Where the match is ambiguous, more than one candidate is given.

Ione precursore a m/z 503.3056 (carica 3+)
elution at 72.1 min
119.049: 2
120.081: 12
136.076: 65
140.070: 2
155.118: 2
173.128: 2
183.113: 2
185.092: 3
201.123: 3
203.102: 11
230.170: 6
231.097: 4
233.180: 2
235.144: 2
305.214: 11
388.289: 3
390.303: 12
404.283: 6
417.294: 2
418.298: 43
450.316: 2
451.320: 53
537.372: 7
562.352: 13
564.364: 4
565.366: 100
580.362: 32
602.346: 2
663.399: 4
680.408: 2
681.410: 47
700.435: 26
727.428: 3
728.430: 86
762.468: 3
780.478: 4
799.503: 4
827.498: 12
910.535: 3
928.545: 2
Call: [+304.2071]-IFYVTEK[+304.2071]
Certainty: near certain
Elemental formula: C60[13C]14H116N10[15N]4O18; Error: +0.4 ppm; Intensity explained: 93%; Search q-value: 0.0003; Order taken from the database: none
Annotation: 565.366 is b2; 728.430 is b3; 136.076 is immonium Y; 451.320 is y1; 681.410 is y3; 418.298 is b1; 580.362 is y2; 700.435 is a3; 562.352 is y2-H2O; 120.081 is immonium F; 827.498 is b4; 390.303 is a1; 305.214 is cleaved tag; 203.102 is internal TE-CO; 537.372 is a2; 231.097 is internal TE; 780.478 is y4; 663.399 is y3-H2O; 799.503 is a4; 201.123 is internal VT; 910.535 is b5-H2O; 762.468 is y4-H2O; 183.113 is internal VT-H2O; 173.128 is internal VT-CO; 928.545 is b5

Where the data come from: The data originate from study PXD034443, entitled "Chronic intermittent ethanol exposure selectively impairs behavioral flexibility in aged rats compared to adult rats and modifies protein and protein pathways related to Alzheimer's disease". The sample was prepared from Rattus norvegicus. The sample: material: hippocampus; time: young adult (8 weeks old at start); tmt mix: ethanol gavage and water gavage rats; fraction: 17. The sample was digested using trypsin. MS/MS acquired on Q Exactive HF.